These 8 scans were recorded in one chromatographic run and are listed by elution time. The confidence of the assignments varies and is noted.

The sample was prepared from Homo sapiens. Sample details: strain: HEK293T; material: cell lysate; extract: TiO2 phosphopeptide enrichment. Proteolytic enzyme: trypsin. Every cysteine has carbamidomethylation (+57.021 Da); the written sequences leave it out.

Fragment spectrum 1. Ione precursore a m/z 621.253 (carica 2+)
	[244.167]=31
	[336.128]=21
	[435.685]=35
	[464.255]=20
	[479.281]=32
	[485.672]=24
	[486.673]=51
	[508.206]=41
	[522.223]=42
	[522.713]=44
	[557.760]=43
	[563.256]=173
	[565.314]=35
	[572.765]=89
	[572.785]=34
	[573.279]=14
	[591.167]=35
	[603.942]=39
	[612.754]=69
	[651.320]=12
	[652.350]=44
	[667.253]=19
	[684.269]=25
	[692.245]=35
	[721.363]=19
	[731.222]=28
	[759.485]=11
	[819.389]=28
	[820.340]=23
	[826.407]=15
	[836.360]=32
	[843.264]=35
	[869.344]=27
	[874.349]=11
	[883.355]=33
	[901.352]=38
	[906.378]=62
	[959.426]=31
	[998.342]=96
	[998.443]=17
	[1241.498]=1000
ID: [Gln->pyro-Glu]-QSHSS[Phospho]SSPHPK
Certainty: 0.50
Competing matches: [Gln->pyro-Glu]-QSHS[Phospho]SSSPHPK (prob. 0.45)
Assignments (best match): prec (1241.498), b9 (998.342), y8 (906.378), y6 (652.350), y9 2+ (522.223), y5 (565.314), y2 (244.167), y7-H3PO4 (721.363)

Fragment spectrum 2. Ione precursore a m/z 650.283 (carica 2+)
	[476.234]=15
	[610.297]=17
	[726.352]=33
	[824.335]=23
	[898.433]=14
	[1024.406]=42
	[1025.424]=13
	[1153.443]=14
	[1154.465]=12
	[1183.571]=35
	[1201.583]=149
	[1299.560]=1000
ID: LRSS[Phospho]NADAEEK
Certainty: 0.45
Competing matches: LRS[Phospho]SNADAEEK (prob. 0.45)
Assignments (best match): prec (1299.560), b9 (1024.406), b7-H3PO4 (726.352), b7 (824.335), y4 (476.234), b10 (1153.443)

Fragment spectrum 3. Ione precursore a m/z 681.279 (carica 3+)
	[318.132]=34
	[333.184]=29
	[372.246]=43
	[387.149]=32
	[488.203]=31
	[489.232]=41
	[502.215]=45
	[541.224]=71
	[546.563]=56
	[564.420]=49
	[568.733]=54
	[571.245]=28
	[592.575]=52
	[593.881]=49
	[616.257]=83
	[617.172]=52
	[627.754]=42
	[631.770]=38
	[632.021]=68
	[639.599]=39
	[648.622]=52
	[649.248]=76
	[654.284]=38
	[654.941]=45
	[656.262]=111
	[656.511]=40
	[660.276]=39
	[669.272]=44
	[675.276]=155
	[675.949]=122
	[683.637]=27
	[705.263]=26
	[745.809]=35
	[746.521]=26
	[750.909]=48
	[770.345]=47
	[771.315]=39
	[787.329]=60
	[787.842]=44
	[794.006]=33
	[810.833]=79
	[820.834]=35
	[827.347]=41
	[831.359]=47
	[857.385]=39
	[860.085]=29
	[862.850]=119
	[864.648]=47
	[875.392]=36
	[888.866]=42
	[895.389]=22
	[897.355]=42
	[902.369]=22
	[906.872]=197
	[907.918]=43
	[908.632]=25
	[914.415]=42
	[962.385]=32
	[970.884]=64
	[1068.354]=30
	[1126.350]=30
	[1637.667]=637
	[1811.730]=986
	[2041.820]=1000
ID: TESSPSEASQHSM[Oxidation]QS[Phospho]PQK
Certainty: 0.85
Competing matches: TESSPSEASQHS[Phospho]M[Oxidation]QSPQK (prob. 0.05)
Intensity explained: 60% | Residues the ladder does not order: S6-H11, S12-K18
Assignments (best match): prec (2041.820), y16 (1811.730), y14 (1637.667), prec-H2O 3+ (675.276), y15 2+ (862.850), y14-NH3 2+ (810.833), y17 2+ (970.884), prec-H3PO4 3+ (648.622), y14-H3PO4 2+ (770.345), b5 (502.215), y16-H2O 2+ (897.355), b8-H2O (771.315), y16-H3PO4 2+ (857.385), b3 (318.132), b4-H2O (387.149), y17-NH3 2+ (962.385), b11 2+ (571.245)

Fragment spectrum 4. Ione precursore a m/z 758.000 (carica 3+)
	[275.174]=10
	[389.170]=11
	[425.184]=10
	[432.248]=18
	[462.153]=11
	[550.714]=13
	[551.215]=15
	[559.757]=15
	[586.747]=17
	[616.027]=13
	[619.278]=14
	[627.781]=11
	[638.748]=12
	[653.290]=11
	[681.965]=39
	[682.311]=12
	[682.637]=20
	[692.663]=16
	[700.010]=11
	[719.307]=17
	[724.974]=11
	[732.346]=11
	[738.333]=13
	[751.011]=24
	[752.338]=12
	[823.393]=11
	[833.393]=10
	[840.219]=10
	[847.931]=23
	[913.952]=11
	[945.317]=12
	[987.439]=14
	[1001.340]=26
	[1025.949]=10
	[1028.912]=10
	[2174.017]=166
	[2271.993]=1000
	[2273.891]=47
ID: VEHGSGLTRT[Phospho]PSS[Phospho]EEISPTK
Certainty: 0.15
Competing matches: VEHGSGLTRT[Phospho]PS[Phospho]SEEISPTK (prob. 0.10); VEHGSGLTRT[Phospho]PSSEEIS[Phospho]PTK (prob. 0.05); other (prob. 0.70)
Assignments (best match): prec (2271.993), y18 3+ (681.965), y4 (432.248), b10 2+ (559.757), y11-H3PO4 2+ (619.278), prec-NH3 3+ (752.338), y19 3+ (724.974)

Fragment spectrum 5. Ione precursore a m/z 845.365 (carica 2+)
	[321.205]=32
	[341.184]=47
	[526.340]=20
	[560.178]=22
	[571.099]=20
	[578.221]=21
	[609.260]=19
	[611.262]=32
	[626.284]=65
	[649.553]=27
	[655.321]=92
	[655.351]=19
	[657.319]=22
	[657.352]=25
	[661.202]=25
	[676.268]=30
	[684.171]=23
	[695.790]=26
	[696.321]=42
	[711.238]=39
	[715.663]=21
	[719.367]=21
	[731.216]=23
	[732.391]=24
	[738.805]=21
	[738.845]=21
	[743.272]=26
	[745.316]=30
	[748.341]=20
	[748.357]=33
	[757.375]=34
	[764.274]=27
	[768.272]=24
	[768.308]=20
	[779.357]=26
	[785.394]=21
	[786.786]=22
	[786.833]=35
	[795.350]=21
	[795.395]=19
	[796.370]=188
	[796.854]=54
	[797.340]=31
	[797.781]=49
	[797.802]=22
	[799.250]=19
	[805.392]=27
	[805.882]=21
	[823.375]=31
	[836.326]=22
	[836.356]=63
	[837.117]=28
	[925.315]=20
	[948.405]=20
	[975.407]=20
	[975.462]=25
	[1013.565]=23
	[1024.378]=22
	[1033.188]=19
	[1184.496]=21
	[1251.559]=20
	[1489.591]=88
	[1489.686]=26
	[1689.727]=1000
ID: TVAS[Phospho]PCSSTESLSQR
Certainty: 0.60
Competing matches: other (prob. 0.40)
Assignments: prec-H3PO4 2+ (796.370), y13 (1489.591), y11 2+ (626.284), prec-H2O 2+ (836.356), b4-H3PO4 (341.184), y13-H3PO4 2+ (696.321), y6 (719.367), y11 (1251.559)

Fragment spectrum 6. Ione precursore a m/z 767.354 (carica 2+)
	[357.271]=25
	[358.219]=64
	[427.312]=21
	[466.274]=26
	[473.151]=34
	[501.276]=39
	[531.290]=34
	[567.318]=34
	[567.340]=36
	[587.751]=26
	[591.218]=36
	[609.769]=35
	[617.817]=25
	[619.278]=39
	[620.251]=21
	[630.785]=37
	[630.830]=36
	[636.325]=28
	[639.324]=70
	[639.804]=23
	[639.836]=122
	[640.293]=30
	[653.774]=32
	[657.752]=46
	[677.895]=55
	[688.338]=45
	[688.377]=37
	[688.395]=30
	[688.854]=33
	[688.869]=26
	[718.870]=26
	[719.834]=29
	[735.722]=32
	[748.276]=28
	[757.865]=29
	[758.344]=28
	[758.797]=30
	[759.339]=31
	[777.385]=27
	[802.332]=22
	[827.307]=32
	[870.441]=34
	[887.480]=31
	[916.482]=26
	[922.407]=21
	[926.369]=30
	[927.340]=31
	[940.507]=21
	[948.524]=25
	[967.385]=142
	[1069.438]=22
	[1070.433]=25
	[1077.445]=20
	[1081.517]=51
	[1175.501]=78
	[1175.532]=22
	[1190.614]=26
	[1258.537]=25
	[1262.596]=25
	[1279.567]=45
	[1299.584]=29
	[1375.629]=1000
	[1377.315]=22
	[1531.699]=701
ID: GTPPLTPSDS[Phospho]PQTR
Certainty: 0.80
Competing matches: GTPPLTPS[Phospho]DSPQTR (prob. 0.10)
Assignments (best match): y12 (1375.629), y8 (967.385), y12-H3PO4 2+ (639.324), y4 (501.276), y11-H2O 2+ (630.785), b6 (567.318), prec-H2O 2+ (758.344), b5 (466.274), b12 (1258.537)

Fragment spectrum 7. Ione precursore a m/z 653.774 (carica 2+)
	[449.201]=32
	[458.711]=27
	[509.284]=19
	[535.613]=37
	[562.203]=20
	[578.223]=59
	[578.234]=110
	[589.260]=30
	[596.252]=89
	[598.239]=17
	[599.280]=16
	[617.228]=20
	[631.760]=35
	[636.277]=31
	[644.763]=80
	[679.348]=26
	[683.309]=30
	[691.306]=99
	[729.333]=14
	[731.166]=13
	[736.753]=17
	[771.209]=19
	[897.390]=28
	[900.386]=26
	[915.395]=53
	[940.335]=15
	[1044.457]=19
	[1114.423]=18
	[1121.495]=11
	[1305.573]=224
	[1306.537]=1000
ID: DFESHITSY[Phospho]K
Certainty: 0.95
Competing matches: none
Intensity explained: 66% | Residues the ladder does not order: S4-H5, T7-K10
Assignments: prec (1306.537), y5 (691.306), y9 2+ (596.252), prec-H2O 2+ (644.763), y4 (578.223), y7 (915.395), y7-H2O 2+ (449.201), y7-H2O (897.390), y8 (1044.457), b6 (729.333)

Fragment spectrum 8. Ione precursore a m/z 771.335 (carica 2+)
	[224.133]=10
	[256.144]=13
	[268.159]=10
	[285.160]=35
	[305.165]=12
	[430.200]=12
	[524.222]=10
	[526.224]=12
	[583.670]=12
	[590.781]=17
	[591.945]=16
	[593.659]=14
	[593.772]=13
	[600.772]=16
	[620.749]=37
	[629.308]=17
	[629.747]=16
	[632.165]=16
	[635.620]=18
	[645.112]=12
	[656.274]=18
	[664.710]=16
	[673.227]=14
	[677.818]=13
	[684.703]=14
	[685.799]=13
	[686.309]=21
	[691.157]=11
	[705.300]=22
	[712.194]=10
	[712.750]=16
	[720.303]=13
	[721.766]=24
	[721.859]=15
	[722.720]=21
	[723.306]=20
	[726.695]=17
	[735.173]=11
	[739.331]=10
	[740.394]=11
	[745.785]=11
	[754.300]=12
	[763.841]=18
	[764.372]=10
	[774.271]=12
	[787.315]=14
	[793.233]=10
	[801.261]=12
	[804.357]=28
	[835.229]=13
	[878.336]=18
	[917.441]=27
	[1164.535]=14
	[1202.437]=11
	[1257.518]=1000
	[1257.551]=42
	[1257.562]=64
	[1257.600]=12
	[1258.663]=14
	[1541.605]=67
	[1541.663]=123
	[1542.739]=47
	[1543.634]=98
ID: NGIPY[Phospho]LNQEEER
Certainty: 0.90
Competing matches: none
Intensity explained: 52% | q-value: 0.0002 | Residues the ladder does not order: N1-G2, P4-Y5, N7-R12
Assignments: y9 (1257.518), y9-NH3 2+ (620.749), b3 (285.160), y6 (804.357), y7 (917.441), y11-H2O 2+ (705.300), y6-NH3 (787.315), y10 2+ (685.799), b6-H2O (720.303)